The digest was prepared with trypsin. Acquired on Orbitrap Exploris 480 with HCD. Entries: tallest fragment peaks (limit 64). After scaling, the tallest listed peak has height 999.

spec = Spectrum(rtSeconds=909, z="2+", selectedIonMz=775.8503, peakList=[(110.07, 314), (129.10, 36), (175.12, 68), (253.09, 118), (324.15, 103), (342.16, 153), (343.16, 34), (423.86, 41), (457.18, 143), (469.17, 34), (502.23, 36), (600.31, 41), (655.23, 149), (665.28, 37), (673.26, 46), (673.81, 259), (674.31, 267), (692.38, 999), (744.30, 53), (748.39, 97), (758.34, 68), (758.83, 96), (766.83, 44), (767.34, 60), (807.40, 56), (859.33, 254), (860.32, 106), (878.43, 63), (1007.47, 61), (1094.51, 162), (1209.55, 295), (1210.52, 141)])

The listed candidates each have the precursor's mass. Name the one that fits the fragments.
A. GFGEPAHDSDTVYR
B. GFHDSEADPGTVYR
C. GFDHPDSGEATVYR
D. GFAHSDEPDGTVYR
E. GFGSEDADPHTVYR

Answer: B

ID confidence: very high, 99%
Annotated peaks: 175.12 is y1 | 692.38 is y6 | 807.40 is y7 | 878.43 is y8 | 1007.47 is y9 | 1094.51 is y10 | 1209.55 is y11 | 673.81 is y12(2+) | 342.16 is b3 | 457.18 is b4 | 673.26 is b6 | 744.30 is b7 | 859.33 is b8 | 665.28 is y12-NH3(2+) | 324.15 is b3-H2O | 766.83 is parent-H2O(2+) | 767.34 is parent-NH3(2+) | 253.09 is int HD | 469.17 is int HDSE | 110.07 is imm. H | 674.31 is y12(2+)+i